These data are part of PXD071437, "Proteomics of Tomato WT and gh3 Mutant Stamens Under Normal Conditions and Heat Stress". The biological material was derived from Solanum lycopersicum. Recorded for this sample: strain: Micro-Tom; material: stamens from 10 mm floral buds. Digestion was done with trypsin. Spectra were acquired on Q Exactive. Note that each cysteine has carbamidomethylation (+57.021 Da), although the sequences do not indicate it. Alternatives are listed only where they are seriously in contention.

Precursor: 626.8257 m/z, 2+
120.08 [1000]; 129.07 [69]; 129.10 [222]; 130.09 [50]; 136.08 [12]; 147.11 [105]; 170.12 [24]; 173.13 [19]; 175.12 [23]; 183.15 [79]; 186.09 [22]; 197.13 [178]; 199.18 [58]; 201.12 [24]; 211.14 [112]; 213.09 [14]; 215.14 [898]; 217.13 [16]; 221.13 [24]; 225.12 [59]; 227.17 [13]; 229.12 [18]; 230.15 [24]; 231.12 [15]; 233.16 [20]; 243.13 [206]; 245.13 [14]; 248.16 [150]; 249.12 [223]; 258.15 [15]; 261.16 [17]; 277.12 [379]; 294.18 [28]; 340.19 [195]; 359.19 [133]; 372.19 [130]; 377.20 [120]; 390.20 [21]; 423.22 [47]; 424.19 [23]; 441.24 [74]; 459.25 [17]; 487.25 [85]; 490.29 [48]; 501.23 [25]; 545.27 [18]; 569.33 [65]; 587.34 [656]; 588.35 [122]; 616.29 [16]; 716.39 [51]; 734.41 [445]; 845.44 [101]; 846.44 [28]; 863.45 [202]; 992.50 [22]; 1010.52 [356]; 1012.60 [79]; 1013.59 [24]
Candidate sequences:
1. EIFEFPLETK (0.99)
Modifications: none; Formula: C60H89N11O18; Error: -1.5 ppm; Explained intensity: 88%; Bond coverage: 8 of 9; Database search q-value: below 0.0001
Peak labels: 147.11 (y1 +K) | 248.16 (y2 +T) | 377.20 (y3 +E) | 490.29 (y4 +L) | 587.34 (y5 +P) | 294.18 (y5++) | 734.41 (y6 +F) | 863.45 (y7 +E) | 1010.52 (y8 +F) | 243.13 (b2 +EI) | 390.20 (b3 +F) | 129.10 (y1-H2O) | 130.09 (y1-NH3) | 230.15 (y2-H2O) | 359.19 (y3-H2O) | 569.33 (y5-H2O) | 716.39 (y6-H2O) | 845.44 (y7-H2O) | 423.22 (y7-H2O++) | 225.12 (b2-H2O) | 372.19 (b3-H2O) | 501.23 (b4-H2O) | 215.14 (a2) | 183.15 (int(PL-CO)) | 211.14 (int(PL)) | 217.13 (int(FP-CO)) | 233.16 (int(IF-CO)) | 245.13 (int(FP)) | 249.12 (int(FE-CO)) | 261.16 (int(IF)) | 277.12 (int(FE)) | 340.19 (int(PLE)) | 424.19 (int(FEF)) | 441.24 (int(PLET)) | 487.25 (int(EFPL)) | 120.08 (immonium F)